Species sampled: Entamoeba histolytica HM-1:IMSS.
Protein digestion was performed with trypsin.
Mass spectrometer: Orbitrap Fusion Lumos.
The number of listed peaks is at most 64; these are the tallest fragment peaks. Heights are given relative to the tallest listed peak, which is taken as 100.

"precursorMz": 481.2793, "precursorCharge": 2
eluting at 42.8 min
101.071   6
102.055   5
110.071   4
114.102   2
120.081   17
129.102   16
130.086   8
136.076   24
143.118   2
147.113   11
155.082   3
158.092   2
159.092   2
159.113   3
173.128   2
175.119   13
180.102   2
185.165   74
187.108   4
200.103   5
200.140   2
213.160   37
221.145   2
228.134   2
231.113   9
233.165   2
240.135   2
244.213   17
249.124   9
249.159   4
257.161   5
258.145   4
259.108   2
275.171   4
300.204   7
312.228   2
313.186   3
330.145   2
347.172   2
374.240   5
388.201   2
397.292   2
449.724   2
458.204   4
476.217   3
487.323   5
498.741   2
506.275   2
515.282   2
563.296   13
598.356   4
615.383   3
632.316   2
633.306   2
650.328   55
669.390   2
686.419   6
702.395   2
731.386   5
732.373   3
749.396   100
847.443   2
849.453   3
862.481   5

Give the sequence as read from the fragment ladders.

The precursor ion at m/z 481.2793 carries charge 2+, so its neutral mass is 960.544 Da.

Starting from water plus a proton (19.018), the y series reads from the C-terminus:
y1 175.119: +156.101 = R
y? 506.275: +331.156 = a gap of unknown composition
y? 563.296: +57.021 = G
y? 650.328: +87.032 = S
y? 749.396: +99.068 = V
y? 862.481: +113.085 = L/I
Last y ion to MH+: 99.07 = V

b series, reading in from the N-terminus, initial value a proton (1.007):
b2 213.160: +212.153 = a gap consistent with L/I + V
b3 312.228: +99.068 = V

That gives VLVSG[331.156 Da]R; these steps do not settle the rest. Read L as L or I.

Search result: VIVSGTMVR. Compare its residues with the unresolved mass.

TMV weighs 331.157, for the gap of 331.156.
Peptide mass: 960.543 Da (calculated).

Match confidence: confident, 99%
Marked peaks: y7 = 749.396; a2 = 185.165; y6 = 650.328; b2 = 213.160; y1 = 175.119; y5 = 563.296; y8 = 862.481; y2-NH3 = 257.161; y7-H2O = 731.386; int VS = 187.108; int VS-CO = 159.113; y7-NH3 = 732.373; y6-H2O = 632.316; y1-NH3 = 158.092; y3-NH3 = 388.201; b3 = 312.228; y6-NH3 = 633.306; y4 = 506.275